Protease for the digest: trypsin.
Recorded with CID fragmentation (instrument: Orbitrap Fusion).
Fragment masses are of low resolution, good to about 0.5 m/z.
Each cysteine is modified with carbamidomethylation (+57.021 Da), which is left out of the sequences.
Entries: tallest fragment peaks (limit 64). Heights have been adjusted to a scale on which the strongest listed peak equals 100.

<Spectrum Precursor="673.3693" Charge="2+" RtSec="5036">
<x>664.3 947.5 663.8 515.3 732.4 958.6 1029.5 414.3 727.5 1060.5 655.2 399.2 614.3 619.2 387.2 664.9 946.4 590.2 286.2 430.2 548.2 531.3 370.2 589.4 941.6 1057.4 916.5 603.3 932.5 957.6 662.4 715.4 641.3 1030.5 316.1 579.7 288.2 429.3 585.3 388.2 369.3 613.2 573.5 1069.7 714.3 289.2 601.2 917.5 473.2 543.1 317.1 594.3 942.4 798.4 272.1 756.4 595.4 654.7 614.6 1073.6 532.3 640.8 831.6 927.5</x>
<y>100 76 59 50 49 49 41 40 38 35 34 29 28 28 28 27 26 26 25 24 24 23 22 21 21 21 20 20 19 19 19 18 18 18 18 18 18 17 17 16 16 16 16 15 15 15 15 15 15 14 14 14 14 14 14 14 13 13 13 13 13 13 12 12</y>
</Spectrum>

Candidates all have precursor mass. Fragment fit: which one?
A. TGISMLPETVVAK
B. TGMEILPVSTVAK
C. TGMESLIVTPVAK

TGMESLIVTPVAK, choice C.

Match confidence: 99%
Peaks accounted for: y4 414.3, y5 515.3, y6 614.3, y7 727.5, y9 927.5, y11 2+ 594.3, b7 732.4, b9 932.5, b10 1029.5, b3-H2O 272.1, b6-H2O 601.2, b7-H2O 714.3, precursor-H2O 2+ 664.3, b10 iso1 1030.5